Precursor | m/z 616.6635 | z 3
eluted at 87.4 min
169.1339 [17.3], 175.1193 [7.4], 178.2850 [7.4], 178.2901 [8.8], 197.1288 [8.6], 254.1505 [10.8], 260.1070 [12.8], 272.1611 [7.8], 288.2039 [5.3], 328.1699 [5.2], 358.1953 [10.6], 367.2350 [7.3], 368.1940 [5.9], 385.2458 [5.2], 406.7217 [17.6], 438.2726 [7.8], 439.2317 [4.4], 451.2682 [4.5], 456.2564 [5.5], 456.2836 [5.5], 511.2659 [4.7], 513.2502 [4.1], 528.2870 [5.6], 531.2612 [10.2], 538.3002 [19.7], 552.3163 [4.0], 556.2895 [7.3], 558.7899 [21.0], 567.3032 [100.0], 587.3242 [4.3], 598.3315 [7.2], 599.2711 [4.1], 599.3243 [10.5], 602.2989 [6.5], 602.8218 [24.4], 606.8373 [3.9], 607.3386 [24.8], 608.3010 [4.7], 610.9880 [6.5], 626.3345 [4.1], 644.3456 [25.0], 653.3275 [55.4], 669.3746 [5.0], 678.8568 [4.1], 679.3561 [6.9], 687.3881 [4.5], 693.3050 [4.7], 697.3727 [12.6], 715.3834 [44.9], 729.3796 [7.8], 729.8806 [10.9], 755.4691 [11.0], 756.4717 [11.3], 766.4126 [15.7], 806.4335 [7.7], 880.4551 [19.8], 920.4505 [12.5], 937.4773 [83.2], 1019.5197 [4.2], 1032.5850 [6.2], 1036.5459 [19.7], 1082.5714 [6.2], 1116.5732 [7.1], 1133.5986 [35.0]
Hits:
* MQSLALAPVGNLDSYIR [99%]
Chemical formula: C81H134N22O25S; Explained intensity: 72%; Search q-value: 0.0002; Protein match: RNA polymerase sigma factor RpoH (rpoH, P0AGB5); Residues: 5-21; Protein's organism: Escherichia coli; Observed mass: 1846.969 Da; Order not shown by the fragments: M1-Q2, S3-A5
Explained peaks:
169.1339 [17.3] = int PV-CO, 175.1193 [7.4] = y1+, 178.2850 [7.4] = unknown, 178.2901 [8.8] = unknown, 197.1288 [8.6] = int PV, 254.1505 [10.8] = int PVG, 260.1070 [12.8] = b2+, 272.1611 [7.8] = int SLA, 288.2039 [5.3] = y2+, 328.1699 [5.2] = unknown, 358.1953 [10.6] = unknown, 367.2350 [7.3] = unknown, 368.1940 [5.9] = int PVGN, 385.2458 [5.2] = int SLAL, 406.7217 [17.6] = unknown, 438.2726 [7.8] = unknown, 439.2317 [4.4] = unknown, 451.2682 [4.5] = y3+, 456.2564 [5.5] = unknown, 456.2836 [5.5] = unknown, 511.2659 [4.7] = unknown, 513.2502 [4.1] = b5-H2O+, 528.2870 [5.6] = unknown, 531.2612 [10.2] = b5+, 538.3002 [19.7] = y4+, 552.3163 [4.0] = unknown, 556.2895 [7.3] = unknown, 558.7899 [21.0] = y10-NH3++, 567.3032 [100.0] = y10++, 587.3242 [4.3] = unknown, 598.3315 [7.2] = unknown, 599.2711 [4.1] = unknown, 599.3243 [10.5] = unknown, 602.2989 [6.5] = unknown, 602.8218 [24.4] = y11++, 606.8373 [3.9] = unknown, 607.3386 [24.8] = unknown, 608.3010 [4.7] = unknown, 610.9880 [6.5] = prec-NH3+++, 626.3345 [4.1] = b6-H2O+, 644.3456 [25.0] = b6+, 653.3275 [55.4] = y5+, 669.3746 [5.0] = unknown, 678.8568 [4.1] = unknown, 679.3561 [6.9] = unknown, 687.3881 [4.5] = a7+, 693.3050 [4.7] = unknown, 697.3727 [12.6] = b7-H2O+, 715.3834 [44.9] = b7+, 729.3796 [7.8] = unknown, 729.8806 [10.9] = unknown, 755.4691 [11.0] = unknown, 756.4717 [11.3] = unknown, 766.4126 [15.7] = y6+, 806.4335 [7.7] = unknown, 880.4551 [19.8] = y7+, 920.4505 [12.5] = y8-NH3+, 937.4773 [83.2] = y8+, 1019.5197 [4.2] = y9-NH3+, 1032.5850 [6.2] = unknown, 1036.5459 [19.7] = y9+, 1082.5714 [6.2] = b11+, 1116.5732 [7.1] = y10-NH3+, 1133.5986 [35.0] = y10+

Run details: The sample was prepared from Escherichia coli. Whole-cell cross-linking of E. coli, RpoB pull-down, digestion, peptide size-exclusion chromatography fractionation; LC-MS/MS on Orbitrap Fusion Lumos. The proteins were cleaved with trypsin. Instrument: Orbitrap Fusion Lumos; fragmentation: HCD.